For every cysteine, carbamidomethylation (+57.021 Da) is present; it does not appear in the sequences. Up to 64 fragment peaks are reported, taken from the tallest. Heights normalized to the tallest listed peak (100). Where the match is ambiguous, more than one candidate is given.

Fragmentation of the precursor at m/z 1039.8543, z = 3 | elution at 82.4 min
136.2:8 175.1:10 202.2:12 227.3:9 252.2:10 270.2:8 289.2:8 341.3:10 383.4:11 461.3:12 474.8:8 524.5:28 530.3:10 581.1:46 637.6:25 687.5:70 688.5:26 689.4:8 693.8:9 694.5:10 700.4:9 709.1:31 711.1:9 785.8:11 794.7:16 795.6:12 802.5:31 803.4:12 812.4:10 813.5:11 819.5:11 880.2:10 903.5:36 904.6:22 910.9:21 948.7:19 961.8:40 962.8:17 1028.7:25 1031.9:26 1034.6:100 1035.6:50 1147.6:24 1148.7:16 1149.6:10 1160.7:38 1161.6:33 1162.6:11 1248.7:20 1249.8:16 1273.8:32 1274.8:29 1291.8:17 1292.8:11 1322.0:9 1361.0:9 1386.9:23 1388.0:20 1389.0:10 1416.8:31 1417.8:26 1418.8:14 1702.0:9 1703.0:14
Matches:
  ALREEGYEVILINSNPATIMTDPETANR	0.99
Molecular formula: C133H217N37O47S
Mass error: -1.2 ppm
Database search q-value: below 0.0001
Measured neutral mass: 3116.541 Da
What each peak is:
m/z 136.2: imm. Y
m/z 175.1: y1
m/z 289.2: y2
m/z 341.3: b3
m/z 461.3: y4
m/z 474.8: b8²⁺
m/z 524.5: b9²⁺
m/z 581.1: b10²⁺
m/z 637.6: b11²⁺
m/z 687.5: y6
m/z 688.5: y6 isotope
m/z 709.1: y13²⁺
m/z 794.7: b14²⁺
m/z 802.5: y7
m/z 803.4: y7 isotope
m/z 819.5: b7
m/z 903.5: y8
m/z 904.6: y8 isotope
m/z 948.7: b8
m/z 1034.6: y9
m/z 1035.6: y9 isotope
m/z 1147.6: y10
m/z 1148.7: y10 isotope
m/z 1160.7: b10
m/z 1161.6: b10 isotope
m/z 1248.7: y11
m/z 1249.8: y11 isotope
m/z 1273.8: b11
m/z 1274.8: b11 isotope
m/z 1386.9: b12
m/z 1388.0: b12 isotope
m/z 1416.8: y13
m/z 1417.8: y13 isotope
m/z 1702.0: b15

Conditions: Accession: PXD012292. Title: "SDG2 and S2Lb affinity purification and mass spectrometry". Sampled organism(s): Arabidopsis thaliana. The sample: material: seedlings; time: 10 days old. Digestion: trypsin. Note that the instrument was Orbitrap Fusion. Fragment tolerance: 0.5 m/z.